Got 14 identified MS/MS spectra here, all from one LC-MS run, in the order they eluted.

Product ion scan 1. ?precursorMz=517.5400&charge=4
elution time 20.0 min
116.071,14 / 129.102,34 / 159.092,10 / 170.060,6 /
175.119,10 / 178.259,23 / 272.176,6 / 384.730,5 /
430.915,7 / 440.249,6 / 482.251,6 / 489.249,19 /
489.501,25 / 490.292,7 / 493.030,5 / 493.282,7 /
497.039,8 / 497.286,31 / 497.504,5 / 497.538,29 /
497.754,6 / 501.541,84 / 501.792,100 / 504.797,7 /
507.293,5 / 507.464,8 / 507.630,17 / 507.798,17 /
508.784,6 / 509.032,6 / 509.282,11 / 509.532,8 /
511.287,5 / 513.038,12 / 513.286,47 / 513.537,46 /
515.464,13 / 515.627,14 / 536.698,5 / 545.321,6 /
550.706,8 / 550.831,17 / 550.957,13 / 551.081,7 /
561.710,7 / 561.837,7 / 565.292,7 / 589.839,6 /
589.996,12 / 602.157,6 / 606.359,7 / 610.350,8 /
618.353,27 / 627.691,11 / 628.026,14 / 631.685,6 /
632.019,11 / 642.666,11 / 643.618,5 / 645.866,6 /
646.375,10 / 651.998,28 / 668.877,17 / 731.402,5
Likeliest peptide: WIRM[Oxidation]KTGNKIRYNSKR
How sure: 0.90
Lower-ranked matches: none
Calculated monoisotopic mass: 2066.1320 Da
Precursor neutral mass: 2066.131 Da
Identified fragments: 501.792 is p-CH4SO(4+) M+1, 501.541 is p-CH4SO(4+), 513.286 is p-NH3(4+), 513.537 is p-NH3(4+) M+1, 618.353 is y10(2+), 668.877 is y11(2+), 628.026 is y15(3+) M+1, 513.038 is p-H2O(4+), 589.996 is y14(3+), 627.691 is y15(3+), 632.019 is b15(3+) M+1, 159.092 is immonium W, 175.119 is y1, 631.685 is b15(3+), 272.176 is a2, 589.839 is y9(2+), 731.402 is b5

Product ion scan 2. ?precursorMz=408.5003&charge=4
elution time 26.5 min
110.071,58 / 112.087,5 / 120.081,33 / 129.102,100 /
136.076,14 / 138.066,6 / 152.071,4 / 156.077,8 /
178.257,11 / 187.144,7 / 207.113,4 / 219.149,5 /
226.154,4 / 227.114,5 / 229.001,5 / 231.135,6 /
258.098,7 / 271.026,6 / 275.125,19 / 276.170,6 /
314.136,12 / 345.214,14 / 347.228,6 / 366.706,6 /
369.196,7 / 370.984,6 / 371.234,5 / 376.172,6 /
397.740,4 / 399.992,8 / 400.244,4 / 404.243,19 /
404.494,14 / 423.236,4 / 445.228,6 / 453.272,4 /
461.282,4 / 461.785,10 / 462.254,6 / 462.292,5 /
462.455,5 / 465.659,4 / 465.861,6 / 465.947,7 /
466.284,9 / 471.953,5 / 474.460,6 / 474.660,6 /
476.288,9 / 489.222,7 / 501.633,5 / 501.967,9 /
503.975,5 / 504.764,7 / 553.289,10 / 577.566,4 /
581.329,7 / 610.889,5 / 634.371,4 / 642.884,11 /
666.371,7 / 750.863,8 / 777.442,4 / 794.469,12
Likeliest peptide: KKRFSFKKSFKLS
How sure: 0.99
Lower-ranked matches: none
Calculated monoisotopic mass: 1629.9719 Da
From protein: Myristoylated alanine-rich C-kinase substrate (MARCKS, P29966)
Precursor neutral mass: 1629.972 Da
Identified fragments: 129.102 is b2(2+), 120.081 is immonium F, 404.243 is p-NH3(4+), 404.494 is p-NH3(4+) M+1, 794.469 is b6, 642.884 is b10(2+), 461.785 is b7(2+), 501.967 is y12(3+) M+1, 476.288 is y4-H2O, 581.329 is y5, 347.228 is y3, 501.633 is y12(3+), 112.087 is immonium R-NH3, 453.272 is b7-NH3(2+), 634.371 is b10-NH3(2+), 397.740 is b6(2+), 777.442 is b6-NH3

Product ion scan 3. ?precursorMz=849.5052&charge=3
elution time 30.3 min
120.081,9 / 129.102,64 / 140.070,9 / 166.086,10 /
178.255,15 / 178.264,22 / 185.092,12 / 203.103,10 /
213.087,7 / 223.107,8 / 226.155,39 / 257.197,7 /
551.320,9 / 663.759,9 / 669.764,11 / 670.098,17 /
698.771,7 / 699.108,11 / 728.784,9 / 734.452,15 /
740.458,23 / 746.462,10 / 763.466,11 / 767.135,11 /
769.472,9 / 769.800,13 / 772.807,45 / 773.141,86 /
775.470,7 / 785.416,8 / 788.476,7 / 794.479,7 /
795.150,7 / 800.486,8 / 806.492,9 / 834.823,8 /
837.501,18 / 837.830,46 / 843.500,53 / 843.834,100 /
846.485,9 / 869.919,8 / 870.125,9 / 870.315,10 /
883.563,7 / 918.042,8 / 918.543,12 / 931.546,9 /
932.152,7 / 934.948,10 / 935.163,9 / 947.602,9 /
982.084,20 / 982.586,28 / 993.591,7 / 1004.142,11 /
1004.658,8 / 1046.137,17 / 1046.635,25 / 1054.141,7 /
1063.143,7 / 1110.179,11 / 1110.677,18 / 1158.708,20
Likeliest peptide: ETPKKKKKRFSFKKSFKLSGF
How sure: 0.90
Lower-ranked matches: none
Calculated monoisotopic mass: 2545.4897 Da
From protein: Myristoylated alanine-rich C-kinase substrate (MARCKS, P29966)
Precursor neutral mass: 2545.494 Da
Identified fragments: 843.834 is p-NH3(3+), 773.141 is y19(3+) M+1, 843.500 is p-H2O(3+), 772.807 is y19(3+), 982.586 is y16(2+) M+1, 1046.635 is y17(2+) M+1, 740.458 is y18(3+), 1158.708 is y19(2+), 982.084 is y16(2+), 1110.677 is b18-NH3(2+), 1046.137 is y17(2+), 918.543 is y15(2+) M+1, 1110.179 is y18(2+), 203.103 is a2, 166.086 is y1, 120.081 is immonium F, 551.320 is y5, 806.492 is y20(3+), 223.107 is y2, 785.416 is y7, 918.042 is y15(2+), 1054.141 is b17-NH3(2+), 213.087 is b2-H2O

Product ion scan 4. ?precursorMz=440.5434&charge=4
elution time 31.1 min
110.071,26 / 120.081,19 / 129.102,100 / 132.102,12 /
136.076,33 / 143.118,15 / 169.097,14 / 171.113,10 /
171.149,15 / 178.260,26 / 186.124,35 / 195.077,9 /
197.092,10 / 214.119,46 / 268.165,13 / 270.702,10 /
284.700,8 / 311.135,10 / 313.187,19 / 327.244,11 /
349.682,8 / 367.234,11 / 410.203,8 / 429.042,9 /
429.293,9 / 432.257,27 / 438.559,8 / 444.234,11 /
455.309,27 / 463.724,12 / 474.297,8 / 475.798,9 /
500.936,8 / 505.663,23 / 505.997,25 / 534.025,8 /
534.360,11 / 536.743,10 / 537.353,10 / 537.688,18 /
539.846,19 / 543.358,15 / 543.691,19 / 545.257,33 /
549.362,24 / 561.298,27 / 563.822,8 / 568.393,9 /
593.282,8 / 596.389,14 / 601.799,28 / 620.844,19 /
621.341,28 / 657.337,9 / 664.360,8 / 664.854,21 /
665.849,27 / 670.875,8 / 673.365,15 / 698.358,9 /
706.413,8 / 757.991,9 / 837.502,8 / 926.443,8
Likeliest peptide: RLGKILKIHRNGKLL
How sure: 0.99
Lower-ranked matches: none
Calculated monoisotopic mass: 1758.1468 Da
From protein: Lysine-specific demethylase PHF2 (PHF2, O75151)
Precursor neutral mass: 1758.144 Da
Identified fragments: 455.309 is b4, 110.071 is immonium H, 505.997 is b13(3+) M+1, 505.663 is b13(3+), 539.846 is y9(2+), 543.691 is b14(3+) M+1, 543.358 is b14(3+), 596.389 is y10(2+), 132.102 is y1, 568.393 is b5, 475.798 is y8(2+), 757.991 is b13(2+), 837.502 is y7, 284.700 is b5(2+)

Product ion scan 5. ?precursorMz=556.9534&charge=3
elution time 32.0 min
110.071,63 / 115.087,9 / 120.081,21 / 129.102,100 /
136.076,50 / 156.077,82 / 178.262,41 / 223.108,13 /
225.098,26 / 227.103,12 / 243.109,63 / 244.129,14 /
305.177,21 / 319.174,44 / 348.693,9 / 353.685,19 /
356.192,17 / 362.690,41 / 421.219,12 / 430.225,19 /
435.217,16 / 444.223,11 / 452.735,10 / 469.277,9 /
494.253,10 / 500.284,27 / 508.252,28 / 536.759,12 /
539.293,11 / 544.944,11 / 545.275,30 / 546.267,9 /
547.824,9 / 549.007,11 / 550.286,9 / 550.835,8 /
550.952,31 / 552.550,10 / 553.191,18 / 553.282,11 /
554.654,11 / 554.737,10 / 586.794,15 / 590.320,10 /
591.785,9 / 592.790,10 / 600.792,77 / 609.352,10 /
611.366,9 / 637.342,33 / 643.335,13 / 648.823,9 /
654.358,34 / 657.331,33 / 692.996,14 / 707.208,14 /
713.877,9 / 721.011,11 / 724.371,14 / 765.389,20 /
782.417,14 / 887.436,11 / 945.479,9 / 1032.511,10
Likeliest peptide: ERTIHSYQGQIISH
How sure: 0.99
Lower-ranked matches: none
Calculated monoisotopic mass: 1667.8380 Da
From protein: Melanoma inhibitory activity protein 2 (MIA2, Q96PC5)
Precursor neutral mass: 1667.838 Da
Identified fragments: 156.077 is y1, 600.792 is b10(2+), 110.071 is immonium H, 243.109 is y2, 136.076 is immonium Y, 319.174 is b5(2+), 362.690 is b6(2+), 654.358 is y6, 637.342 is b5, 657.331 is b11(2+), 550.952 is p-H2O(3+), 508.252 is b8(2+), 500.284 is b4, 225.098 is y2-H2O, 765.389 is y7-NH3, 353.685 is b6-H2O(2+), 356.192 is y3, 435.217 is b7-H2O(2+), 724.371 is b6, 782.417 is y7, 536.759 is b9(2+), 444.223 is b7(2+), 887.436 is b7, 1032.511 is y9, 591.785 is b10-H2O(2+), 648.823 is b11-NH3(2+), 945.479 is y8, 469.277 is y4, 713.877 is b12(2+)

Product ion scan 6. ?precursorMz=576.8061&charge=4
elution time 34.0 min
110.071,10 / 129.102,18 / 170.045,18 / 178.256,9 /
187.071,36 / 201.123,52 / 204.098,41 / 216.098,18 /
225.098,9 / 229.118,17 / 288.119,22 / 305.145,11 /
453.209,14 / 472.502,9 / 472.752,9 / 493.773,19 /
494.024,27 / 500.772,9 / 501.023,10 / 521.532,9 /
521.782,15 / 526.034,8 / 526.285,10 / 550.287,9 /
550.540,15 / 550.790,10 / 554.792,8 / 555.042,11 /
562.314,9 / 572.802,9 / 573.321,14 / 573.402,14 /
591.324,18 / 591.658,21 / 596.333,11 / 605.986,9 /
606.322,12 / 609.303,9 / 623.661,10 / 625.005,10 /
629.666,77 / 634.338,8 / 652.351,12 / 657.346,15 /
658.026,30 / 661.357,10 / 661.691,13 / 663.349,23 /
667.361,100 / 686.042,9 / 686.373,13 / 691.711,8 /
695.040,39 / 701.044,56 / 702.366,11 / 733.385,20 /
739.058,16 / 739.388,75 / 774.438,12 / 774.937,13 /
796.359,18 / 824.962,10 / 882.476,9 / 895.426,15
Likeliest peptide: DLSHGSAQVKGHGKKVADALTNA
How sure: 0.90
Lower-ranked matches: none
Calculated monoisotopic mass: 2303.1982 Da
From protein: Hemoglobin subunit alpha (HBA1, P69905)
Precursor neutral mass: 2303.195 Da
Identified fragments: 667.361 is b20(3+), 629.666 is b19(3+), 701.044 is b21(3+), 201.123 is a2, 204.098 is y2, 187.071 is y2-NH3, 288.119 is y3-NH3, 216.098 is int TN, 796.359 is b8, 229.118 is b2, 739.058 is b22(3+), 895.426 is b9, 453.209 is b4, 606.322 is b18(3+) M+1, 305.145 is y3, 110.071 is immonium H, 225.098 is int SH, 609.303 is b12(2+), 605.986 is b18(3+)

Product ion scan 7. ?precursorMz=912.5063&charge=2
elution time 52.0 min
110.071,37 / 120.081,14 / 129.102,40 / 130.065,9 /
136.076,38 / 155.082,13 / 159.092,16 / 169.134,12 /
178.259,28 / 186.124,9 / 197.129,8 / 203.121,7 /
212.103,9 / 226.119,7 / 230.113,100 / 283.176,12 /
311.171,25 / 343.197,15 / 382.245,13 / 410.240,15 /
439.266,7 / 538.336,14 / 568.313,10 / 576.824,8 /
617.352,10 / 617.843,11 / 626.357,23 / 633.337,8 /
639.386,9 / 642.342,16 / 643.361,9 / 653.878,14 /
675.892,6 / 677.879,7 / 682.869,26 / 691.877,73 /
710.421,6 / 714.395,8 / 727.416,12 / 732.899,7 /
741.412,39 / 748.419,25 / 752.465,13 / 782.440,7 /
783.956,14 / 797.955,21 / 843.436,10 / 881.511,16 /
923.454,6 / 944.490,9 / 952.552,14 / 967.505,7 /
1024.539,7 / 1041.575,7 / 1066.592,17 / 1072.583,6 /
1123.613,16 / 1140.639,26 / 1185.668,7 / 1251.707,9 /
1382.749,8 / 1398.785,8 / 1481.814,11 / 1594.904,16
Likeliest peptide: VPGGVKTIEANGKMVIPGG
How sure: 0.99
Lower-ranked matches: none
Calculated monoisotopic mass: 1822.9975 Da
From protein: Dihydropyrimidinase-related protein 3 (DPYSL3, Q14195)
Precursor neutral mass: 1822.998 Da
Identified fragments: 230.113 is y3, 691.877 is b14(2+), 741.412 is b15(2+), 682.869 is b14-H2O(2+), 748.419 is y15-H2O(2+), 311.171 is b4, 626.357 is b13(2+), 797.955 is b16(2+), 1066.592 is b11, 1123.613 is b12, 881.511 is b9, 1594.904 is b16, 410.240 is b5, 343.197 is y4, 952.552 is b10, 538.336 is b6, 155.082 is int PG, 752.465 is b8, 382.245 is a5, 169.134 is a2, 283.176 is a4, 617.843 is b13-NH3(2+), 1481.814 is b15, 617.352 is b13-H2O(2+), 186.124 is int GK, 1251.707 is b13, 212.103 is y3-H2O, 639.386 is b7, 1382.749 is b14, 197.129 is b2, 439.266 is int PGGVK, 732.899 is b15-NH3(2+)

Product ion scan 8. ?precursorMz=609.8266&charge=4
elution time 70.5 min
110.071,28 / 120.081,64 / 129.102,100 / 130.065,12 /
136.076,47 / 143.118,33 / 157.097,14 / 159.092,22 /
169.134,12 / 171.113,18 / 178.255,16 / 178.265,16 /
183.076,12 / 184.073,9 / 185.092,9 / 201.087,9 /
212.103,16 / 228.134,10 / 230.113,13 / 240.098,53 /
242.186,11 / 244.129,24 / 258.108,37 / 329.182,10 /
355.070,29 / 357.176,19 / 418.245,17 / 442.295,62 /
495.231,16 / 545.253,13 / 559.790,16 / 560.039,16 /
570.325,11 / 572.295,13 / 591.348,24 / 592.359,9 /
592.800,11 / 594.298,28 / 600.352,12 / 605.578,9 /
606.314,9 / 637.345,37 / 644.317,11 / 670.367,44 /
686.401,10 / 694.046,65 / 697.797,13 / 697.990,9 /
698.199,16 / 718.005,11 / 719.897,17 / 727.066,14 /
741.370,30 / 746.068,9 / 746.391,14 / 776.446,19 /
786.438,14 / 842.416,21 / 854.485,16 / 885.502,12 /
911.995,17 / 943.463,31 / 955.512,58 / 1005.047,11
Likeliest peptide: [Acetyl]-ASGVAVSDGVIKVFNDMKVRKSS
How sure: 0.99
Lower-ranked matches: none
Calculated monoisotopic mass: 2435.2842 Da
From protein: Cofilin-1 (CFL1, P23528)
Precursor neutral mass: 2435.277 Da
Identified fragments: 694.046 is y19(3+), 120.081 is immonium F, 955.512 is y17(2+), 240.098 is b3-H2O, 670.367 is y18(3+), 637.345 is y17(3+), 258.108 is b3, 244.129 is int SGV, 357.176 is b4, 418.245 is y7(2+), 719.897 is y12(2+), 911.995 is y16(2+), 854.485 is y15(2+), 727.066 is y20(3+), 230.113 is a3, 183.076 is b2-H2O, 1005.047 is y18(2+), 329.182 is a4, 228.134 is int GVA, 201.087 is b2, 606.314 is y10(2+)

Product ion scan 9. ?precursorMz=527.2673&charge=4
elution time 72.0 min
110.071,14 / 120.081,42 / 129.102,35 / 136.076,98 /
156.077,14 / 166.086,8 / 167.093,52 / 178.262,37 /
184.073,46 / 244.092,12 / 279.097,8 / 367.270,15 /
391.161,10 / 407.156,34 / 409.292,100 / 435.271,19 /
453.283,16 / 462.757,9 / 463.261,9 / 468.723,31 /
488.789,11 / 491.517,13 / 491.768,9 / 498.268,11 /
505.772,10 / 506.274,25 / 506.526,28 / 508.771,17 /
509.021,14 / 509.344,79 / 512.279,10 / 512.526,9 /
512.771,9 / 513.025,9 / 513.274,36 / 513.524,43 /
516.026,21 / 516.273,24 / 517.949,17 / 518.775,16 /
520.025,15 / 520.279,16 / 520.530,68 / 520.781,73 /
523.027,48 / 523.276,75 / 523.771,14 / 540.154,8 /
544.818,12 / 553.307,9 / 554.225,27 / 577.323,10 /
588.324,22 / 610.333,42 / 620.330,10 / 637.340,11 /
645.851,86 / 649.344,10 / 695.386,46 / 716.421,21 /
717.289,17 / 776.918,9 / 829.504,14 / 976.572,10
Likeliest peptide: YDQFYVANEFLKYRLH
How sure: 0.99
Lower-ranked matches: none
Calculated monoisotopic mass: 2105.0371 Da
From protein: Fibroleukin (FGL2, Q14314)
Precursor neutral mass: 2105.040 Da
Identified fragments: 136.076 is immonium Y, 645.851 is y10(2+), 695.386 is y11(2+), 610.333 is y9(2+), 120.081 is immonium F, 407.156 is b3, 554.225 is b4, 588.324 is y4, 716.421 is y5, 717.289 is b5, 156.077 is y1, 110.071 is immonium H, 829.504 is y6, 488.789 is y7(2+), 637.340 is y10-NH3(2+), 976.572 is y7, 391.161 is int DQF, 776.918 is y12(2+), 553.307 is y8(2+), 279.097 is b2

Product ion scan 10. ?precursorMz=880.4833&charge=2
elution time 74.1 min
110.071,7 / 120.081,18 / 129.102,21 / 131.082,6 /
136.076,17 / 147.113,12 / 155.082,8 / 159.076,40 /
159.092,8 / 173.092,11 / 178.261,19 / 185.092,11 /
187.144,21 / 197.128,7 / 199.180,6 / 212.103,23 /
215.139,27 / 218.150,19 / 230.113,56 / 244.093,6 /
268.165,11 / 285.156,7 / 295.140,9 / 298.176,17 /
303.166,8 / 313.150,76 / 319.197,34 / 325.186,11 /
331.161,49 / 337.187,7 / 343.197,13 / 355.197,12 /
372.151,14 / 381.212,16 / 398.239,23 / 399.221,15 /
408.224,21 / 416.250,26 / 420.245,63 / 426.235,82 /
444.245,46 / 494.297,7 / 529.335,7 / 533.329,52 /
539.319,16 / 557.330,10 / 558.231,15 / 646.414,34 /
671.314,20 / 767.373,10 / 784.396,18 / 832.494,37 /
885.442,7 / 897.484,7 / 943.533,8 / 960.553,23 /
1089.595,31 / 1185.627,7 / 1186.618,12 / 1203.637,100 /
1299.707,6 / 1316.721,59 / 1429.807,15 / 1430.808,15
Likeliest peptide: TGATLINEQWLLTTAK
How sure: 0.99
Lower-ranked matches: none
Calculated monoisotopic mass: 1758.9516 Da
Precursor neutral mass: 1758.952 Da
Identified fragments: 1203.637 is y10, 426.235 is b5-H2O, 313.150 is b4-H2O, 420.245 is y4, 1316.721 is y11, 230.113 is b3, 533.329 is y5, 331.161 is b4, 444.245 is b5, 159.076 is b2, 832.494 is y7, 646.414 is y6, 319.197 is y3, 1089.595 is y9, 215.139 is int TL, 416.250 is a5, 212.103 is b3-H2O, 960.553 is y8, 187.144 is int TL-CO, 129.102 is y1-H2O, 218.150 is y2, 539.319 is b6-H2O, 1430.808 is y12 M+1, 558.231 is int NEQW, 1429.807 is y12, 372.151 is int NEQ, 343.197 is int GATL, 1186.618 is y10-NH3, 147.113 is y1, 173.092 is int AT, 557.330 is b6, 303.166 is a4, 943.533 is y8-NH3, 159.092 is immonium W, 155.082 is int AT-H2O, 197.128 is int TL-H2O, 529.335 is a6, 1185.627 is y10-H2O, 131.082 is a2, 244.093 is int NE

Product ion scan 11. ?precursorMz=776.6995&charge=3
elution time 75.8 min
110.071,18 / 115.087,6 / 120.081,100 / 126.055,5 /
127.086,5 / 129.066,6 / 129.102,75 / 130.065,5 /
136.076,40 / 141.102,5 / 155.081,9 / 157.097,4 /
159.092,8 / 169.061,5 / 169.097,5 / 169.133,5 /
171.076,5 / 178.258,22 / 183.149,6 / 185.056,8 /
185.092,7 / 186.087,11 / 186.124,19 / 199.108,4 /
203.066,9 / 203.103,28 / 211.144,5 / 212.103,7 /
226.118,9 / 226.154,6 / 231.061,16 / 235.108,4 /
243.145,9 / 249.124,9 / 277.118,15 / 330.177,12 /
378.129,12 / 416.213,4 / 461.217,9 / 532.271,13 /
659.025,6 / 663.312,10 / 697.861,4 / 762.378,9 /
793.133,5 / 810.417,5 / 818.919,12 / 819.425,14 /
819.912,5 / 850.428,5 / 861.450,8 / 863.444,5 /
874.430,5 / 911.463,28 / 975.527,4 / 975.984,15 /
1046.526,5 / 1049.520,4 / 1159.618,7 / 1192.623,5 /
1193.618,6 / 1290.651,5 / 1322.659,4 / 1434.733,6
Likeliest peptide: DDFEGQLESDRFLLMSGGKPS
How sure: 0.90
Lower-ranked matches: none
Calculated monoisotopic mass: 2327.0740 Da
From protein: Reelin (RELN, P78509)
Precursor neutral mass: 2327.077 Da
Identified fragments: 120.081 is immonium F, 203.103 is y2, 911.463 is y17(2+), 231.061 is b2, 975.984 is y18(2+), 819.425 is y15(2+) M+1, 532.271 is y6, 330.177 is int SGGK, 378.129 is b3, 818.919 is y15(2+), 663.312 is y7, 243.145 is int GGK, 203.066 is a2, 762.378 is y14(2+), 185.092 is y2-H2O, 874.430 is y16-NH3(2+), 810.417 is y15-NH3(2+), 1290.651 is y12-NH3, 1049.520 is y19(2+), 157.097 is y3-H2O(2+), 697.861 is y13(2+)

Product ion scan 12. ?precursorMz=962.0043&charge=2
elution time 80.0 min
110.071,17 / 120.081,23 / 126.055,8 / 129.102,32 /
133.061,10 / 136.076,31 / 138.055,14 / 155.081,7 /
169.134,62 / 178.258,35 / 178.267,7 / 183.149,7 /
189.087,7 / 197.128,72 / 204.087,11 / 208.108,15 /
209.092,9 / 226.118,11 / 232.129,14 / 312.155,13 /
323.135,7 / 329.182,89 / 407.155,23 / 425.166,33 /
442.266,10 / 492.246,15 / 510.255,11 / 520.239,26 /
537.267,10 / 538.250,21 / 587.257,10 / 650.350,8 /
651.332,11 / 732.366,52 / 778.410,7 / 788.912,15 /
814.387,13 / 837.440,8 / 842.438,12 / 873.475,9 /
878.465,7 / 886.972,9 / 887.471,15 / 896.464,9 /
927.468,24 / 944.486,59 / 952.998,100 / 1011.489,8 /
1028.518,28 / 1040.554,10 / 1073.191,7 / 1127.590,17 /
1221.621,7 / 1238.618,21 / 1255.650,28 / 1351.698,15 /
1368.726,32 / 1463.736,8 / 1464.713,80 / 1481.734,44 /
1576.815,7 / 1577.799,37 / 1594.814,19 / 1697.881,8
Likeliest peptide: QPDTIIQVWREDIPVN
How sure: 0.99
Lower-ranked matches: none
Calculated monoisotopic mass: 1921.9898 Da
From protein: Beta-hexosaminidase subunit alpha (HEXA, P06865)
Precursor neutral mass: 1921.994 Da
Identified fragments: 952.998 is p-H2O(2+), 329.182 is y3, 1464.713 is b12-NH3, 197.128 is int PV, 169.134 is int PV-CO, 732.366 is b12-H2O(2+), 1481.734 is b12, 1577.799 is b13-NH3, 425.166 is b4-NH3, 1368.726 is y11, 1028.518 is y8, 1255.650 is y10, 538.250 is b5-NH3, 1238.618 is y10-NH3, 1594.814 is b13, 1127.590 is y9, 1351.698 is y11-NH3, 788.912 is b13-H2O(2+), 208.108 is b2-H2O, 887.471 is b15-NH3(2+), 232.129 is y2, 312.155 is y3-NH3, 842.438 is y7, 226.118 is b2, 651.332 is b6-NH3, 587.257 is int WRED, 442.266 is y4, 133.061 is y1, 537.267 is b5-H2O, 209.092 is b2-NH3, 886.972 is b15-H2O(2+), 650.350 is b6-H2O, 1463.736 is b12-H2O, 1011.489 is y8-NH3, 837.440 is b14-H2O(2+), 1697.881 is y14, 1576.815 is b13-H2O, 878.465 is b8-NH3, 323.135 is b3-H2O, 778.410 is b7-H2O

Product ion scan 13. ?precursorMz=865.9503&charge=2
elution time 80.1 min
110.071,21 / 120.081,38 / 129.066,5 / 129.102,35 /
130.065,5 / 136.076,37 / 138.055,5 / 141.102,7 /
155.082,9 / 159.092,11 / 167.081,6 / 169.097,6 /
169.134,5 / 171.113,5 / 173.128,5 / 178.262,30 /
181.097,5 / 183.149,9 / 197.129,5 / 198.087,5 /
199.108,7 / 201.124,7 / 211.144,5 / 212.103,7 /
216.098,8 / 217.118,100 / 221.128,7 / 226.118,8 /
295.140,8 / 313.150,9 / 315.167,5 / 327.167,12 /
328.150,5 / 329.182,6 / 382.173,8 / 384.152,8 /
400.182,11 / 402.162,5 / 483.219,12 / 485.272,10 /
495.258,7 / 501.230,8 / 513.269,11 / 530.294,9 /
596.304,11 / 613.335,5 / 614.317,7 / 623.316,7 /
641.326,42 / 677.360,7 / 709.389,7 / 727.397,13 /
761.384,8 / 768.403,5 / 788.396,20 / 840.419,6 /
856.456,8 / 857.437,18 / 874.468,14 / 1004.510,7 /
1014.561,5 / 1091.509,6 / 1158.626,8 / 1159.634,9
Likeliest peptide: EGSQVLLFPSQSLQPT
How sure: 0.90
Lower-ranked matches: none
Calculated monoisotopic mass: 1729.8887 Da
From protein: Roundabout homolog 3 (ROBO3, Q96MS0)
Precursor neutral mass: 1729.886 Da
Identified fragments: 217.118 is y2, 641.326 is int PSQSLQ, 120.081 is immonium F, 857.437 is y8, 874.468 is b8, 727.397 is b7, 327.167 is y3-H2O, 483.219 is b5-H2O, 400.182 is int PSQS, 513.269 is int PSQSL, 596.304 is b6-H2O, 313.150 is int PSQ, 501.230 is b5, 295.140 is int PSQ-H2O, 384.152 is b4-H2O, 856.456 is b8-H2O, 709.389 is b7-H2O, 199.108 is y2-H2O, 614.317 is b6, 1004.510 is y9, 329.182 is int QSL, 315.167 is int SQV, 328.150 is y3-NH3, 402.162 is b4

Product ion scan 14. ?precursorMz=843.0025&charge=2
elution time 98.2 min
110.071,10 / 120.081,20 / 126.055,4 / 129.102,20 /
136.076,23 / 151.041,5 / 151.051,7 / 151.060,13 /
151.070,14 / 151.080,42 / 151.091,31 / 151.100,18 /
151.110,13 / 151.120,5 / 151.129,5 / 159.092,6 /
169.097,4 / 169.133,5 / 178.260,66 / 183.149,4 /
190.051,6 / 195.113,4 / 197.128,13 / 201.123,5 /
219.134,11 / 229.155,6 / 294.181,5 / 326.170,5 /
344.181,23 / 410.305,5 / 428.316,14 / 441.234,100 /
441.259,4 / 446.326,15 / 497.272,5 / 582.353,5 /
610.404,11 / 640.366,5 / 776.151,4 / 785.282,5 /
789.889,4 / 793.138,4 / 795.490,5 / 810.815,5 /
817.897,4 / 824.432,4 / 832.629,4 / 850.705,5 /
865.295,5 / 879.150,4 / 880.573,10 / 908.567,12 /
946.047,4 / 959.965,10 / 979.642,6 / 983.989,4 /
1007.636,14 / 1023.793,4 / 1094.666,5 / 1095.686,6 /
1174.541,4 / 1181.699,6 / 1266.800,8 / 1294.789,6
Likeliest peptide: LNRLIGQIVSSITASL
How sure: 0.90
Lower-ranked matches: none
Calculated monoisotopic mass: 1683.9883 Da
Precursor neutral mass: 1683.990 Da
Identified fragments: 1007.636 is b9, 908.567 is b8, 219.134 is y2, 610.404 is b5, 880.573 is a8, 1181.699 is b11, 1294.789 is b12, 979.642 is a9, 1094.666 is b10, 582.353 is b11-H2O(2+), 201.123 is y2-H2O, 795.490 is b7

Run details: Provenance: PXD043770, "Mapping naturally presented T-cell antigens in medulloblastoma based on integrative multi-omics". Species: Homo sapiens. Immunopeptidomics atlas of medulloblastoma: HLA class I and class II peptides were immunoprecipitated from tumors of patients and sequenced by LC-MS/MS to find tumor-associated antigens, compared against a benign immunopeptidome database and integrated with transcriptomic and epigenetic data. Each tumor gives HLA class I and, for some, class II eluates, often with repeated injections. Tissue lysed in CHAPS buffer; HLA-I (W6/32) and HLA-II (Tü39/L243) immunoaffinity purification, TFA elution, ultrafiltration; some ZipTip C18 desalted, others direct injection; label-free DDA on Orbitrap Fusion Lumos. Sample conditions: material: brain tumor tissue; clinical group: medulloblastoma; extract: HLA class II immunoprecipitation (Tü39 and L243). Digestion: none; peptides measured without protease treatment. MS2 spectra: HCD, acquired on Orbitrap Fusion Lumos.